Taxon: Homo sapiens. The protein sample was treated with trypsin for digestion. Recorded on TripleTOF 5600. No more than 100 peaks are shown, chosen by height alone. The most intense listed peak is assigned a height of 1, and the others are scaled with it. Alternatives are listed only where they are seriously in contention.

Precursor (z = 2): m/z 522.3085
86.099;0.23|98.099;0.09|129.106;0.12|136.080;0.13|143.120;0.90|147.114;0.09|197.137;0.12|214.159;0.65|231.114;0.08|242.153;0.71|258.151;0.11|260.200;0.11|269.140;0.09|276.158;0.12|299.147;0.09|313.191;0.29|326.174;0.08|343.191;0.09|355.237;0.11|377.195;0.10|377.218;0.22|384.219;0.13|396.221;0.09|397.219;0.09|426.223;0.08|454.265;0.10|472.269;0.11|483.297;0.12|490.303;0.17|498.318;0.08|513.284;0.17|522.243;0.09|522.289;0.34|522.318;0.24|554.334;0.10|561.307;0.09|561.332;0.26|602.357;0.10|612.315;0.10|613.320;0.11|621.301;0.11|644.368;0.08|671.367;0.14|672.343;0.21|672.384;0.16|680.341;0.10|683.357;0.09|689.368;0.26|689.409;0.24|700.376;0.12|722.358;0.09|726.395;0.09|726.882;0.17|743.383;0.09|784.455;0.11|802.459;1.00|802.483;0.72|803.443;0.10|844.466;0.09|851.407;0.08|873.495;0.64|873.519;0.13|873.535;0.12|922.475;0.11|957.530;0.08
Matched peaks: 147.11 y1 +K, 260.20 y2 +I, 561.33 y5 +AET, 802.48 y7 +QL, 242.15 b2 +IQ, 483.30 b4 +QL, 554.33 b5 +A, 784.46 y7-18, 214.16 a2, 313.19 internal QLA, 86.10 Imm-L/I
Potential peptides: {"IQQLAETIK": 0.95}
Formula: C46H82N12O15
Theoretical neutral mass: 1042.6023 Da
Explained intensity: 28%
Backbone bonds with an ion: 5 of 8
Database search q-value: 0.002
Protein match: TNF receptor-associated factor 5 (TRAF5, O00463)
Organism: Homo sapiens
Measured neutral mass: 1042.602 Da
Residues the ladder does not order: I1-Q2, Q3-L4, E6-T7